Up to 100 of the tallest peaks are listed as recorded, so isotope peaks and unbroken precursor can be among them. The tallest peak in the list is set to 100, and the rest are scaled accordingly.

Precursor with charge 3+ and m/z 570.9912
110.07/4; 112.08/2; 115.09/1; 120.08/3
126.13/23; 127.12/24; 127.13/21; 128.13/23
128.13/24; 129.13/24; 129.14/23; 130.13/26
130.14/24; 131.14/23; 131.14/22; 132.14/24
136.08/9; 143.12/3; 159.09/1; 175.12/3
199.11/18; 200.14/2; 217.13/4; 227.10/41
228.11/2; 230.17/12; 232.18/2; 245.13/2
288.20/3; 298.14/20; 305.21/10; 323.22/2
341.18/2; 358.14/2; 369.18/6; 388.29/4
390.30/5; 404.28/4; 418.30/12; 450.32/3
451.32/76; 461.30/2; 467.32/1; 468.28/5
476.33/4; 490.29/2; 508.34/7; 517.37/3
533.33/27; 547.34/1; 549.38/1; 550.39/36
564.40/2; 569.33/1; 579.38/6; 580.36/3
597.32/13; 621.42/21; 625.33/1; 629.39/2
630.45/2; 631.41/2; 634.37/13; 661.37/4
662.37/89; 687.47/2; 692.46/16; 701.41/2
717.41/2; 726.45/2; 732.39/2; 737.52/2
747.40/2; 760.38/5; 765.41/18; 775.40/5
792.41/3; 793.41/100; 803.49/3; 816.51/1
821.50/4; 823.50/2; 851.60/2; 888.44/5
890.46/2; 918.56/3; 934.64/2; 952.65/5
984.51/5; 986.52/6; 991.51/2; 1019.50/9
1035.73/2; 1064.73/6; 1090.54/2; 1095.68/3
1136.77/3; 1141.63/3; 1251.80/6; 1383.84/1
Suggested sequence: (tmtpro)-IDEMPEAAVK(tmtpro) (confident)
Modifications: a TMTpro tag on the N-terminus and a TMTpro tag on K10
Share of listed intensity explained: 80%
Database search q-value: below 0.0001
Protein match: Hepatoma-derived growth factor (Hdgf, P51859)
Location: 30-39
Order not fixed by the main ion series: none
Annotated peaks: b4 (793.41), b3 (662.37), y1 (451.32), PE internal (227.10), y2 (550.39), b2 (533.33), reporter ion (130.13), reporter ion (129.13), reporter ion (132.14), reporter ion (130.14), reporter ion (127.12), reporter ion (128.13), reporter ion (131.14), reporter ion (129.14), reporter ion (128.13), reporter ion (126.13), reporter ion (131.14), y3 (621.42), reporter ion (127.13), PEA internal (298.14), a4 (765.41), PE-28 internal (199.11), y4 (692.46), a3 (634.37), b1 (418.30), cleaved tag (305.21), b6 (1019.50), PEAA internal (369.18), a1 (390.30), b4-18 (775.40), y5 (821.50), y6 (918.56), y5-18 (803.49), b7 (1090.54), b5 (890.46), PE internal isotope (228.11), a6 (991.51), EMP internal (358.14)
Further peaks fit a co-eluting peptide: (tmtpro)-YEYQPFAGK(tmtpro), charge 3, m/z 570.98; its peaks: y2 (508.34), y3 (579.38), b2 (597.32), y4 (726.45), b3 (760.38), y5 (823.50), b4 (888.44)

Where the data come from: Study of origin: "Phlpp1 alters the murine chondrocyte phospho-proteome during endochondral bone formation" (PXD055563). The sample was prepared from Mus musculus. Sample conditions: material: chondrocytes; extract: total protein (unenriched); fraction: 09. enzyme=trypsin. The peptides were measured on Orbitrap Fusion Lumos.